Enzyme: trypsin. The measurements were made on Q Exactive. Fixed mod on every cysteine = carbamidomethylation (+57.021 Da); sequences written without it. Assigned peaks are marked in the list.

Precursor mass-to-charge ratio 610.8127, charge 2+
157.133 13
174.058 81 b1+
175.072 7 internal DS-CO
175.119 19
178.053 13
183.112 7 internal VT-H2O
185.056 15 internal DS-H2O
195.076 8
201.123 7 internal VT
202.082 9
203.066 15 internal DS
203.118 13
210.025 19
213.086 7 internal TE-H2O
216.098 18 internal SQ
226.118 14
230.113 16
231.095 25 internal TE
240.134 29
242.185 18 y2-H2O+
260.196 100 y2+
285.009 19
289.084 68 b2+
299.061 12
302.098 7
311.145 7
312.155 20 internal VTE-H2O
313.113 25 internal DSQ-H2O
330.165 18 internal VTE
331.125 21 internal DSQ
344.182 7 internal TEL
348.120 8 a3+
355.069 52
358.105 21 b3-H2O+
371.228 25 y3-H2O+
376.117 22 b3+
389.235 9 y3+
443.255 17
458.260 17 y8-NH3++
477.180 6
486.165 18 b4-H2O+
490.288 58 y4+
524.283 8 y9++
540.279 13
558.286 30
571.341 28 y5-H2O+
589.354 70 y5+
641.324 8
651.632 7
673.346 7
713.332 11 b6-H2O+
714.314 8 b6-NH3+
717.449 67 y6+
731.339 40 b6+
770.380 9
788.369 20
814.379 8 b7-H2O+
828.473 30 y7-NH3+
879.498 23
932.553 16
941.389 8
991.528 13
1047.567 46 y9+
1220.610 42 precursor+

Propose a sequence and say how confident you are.
(ac)-MDSQKVTELK
P(correct): 99%